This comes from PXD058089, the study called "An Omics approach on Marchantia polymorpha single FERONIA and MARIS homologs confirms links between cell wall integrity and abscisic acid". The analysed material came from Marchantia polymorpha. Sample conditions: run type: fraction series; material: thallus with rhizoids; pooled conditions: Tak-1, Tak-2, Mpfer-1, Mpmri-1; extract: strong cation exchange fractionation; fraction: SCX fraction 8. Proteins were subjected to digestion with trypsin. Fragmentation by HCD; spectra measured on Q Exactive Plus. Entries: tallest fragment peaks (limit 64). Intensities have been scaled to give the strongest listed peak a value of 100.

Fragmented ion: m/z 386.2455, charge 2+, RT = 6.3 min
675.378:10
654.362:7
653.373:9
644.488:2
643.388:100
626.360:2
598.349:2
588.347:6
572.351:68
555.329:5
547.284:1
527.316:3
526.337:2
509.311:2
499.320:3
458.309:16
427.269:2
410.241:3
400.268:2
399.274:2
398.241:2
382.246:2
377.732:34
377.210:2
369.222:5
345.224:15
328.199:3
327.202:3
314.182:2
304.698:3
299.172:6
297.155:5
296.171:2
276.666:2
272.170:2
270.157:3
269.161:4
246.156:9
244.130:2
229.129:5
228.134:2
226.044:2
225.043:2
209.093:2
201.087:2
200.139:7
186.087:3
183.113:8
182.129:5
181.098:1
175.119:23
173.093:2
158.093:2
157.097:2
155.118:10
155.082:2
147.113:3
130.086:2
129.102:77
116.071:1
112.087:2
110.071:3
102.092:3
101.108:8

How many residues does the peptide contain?
The peptide has 7 residues.

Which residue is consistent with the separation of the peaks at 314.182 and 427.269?
It works out to 113.087, which fits leucine or isoleucine (L/I) (residue mass 113.084).

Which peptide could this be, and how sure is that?
KANLVAR [0.99]

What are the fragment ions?
101.108 [a1] | 112.087 [immonium R-17] | 158.093 [y1-17] | 175.119 [y1] | 182.129 [b2-18] | 183.113 [b2-17] | 186.087 [AN internal] | 200.139 [b2] | 228.134 [NL internal] | 229.129 [y2-17] | 246.156 [y2] | 296.171 [b3-18] | 297.155 [b3-17] | 299.172 [ANL internal] | 314.182 [b3] | 327.202 [NLV internal] | 328.199 [y3-17] | 345.224 [y3] | 377.732 [p-17(2+)] | 398.241 [ANLV internal] | 399.274 [a4] | 410.241 [b4-17] | 427.269 [b4] | 458.309 [y4] | 509.311 [b5-17] | 526.337 [b5] | 555.329 [y5-17] | 572.351 [y5] | 626.360 [y6-17] | 643.388 [y6]

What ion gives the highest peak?
The peak at m/z 643.388 belongs to y6, i.e. the last 6 residues (ANLVAR), charge 1+.

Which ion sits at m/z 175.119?
m/z 175.119 corresponds to y1, i.e. the last residue (R), charge 1+.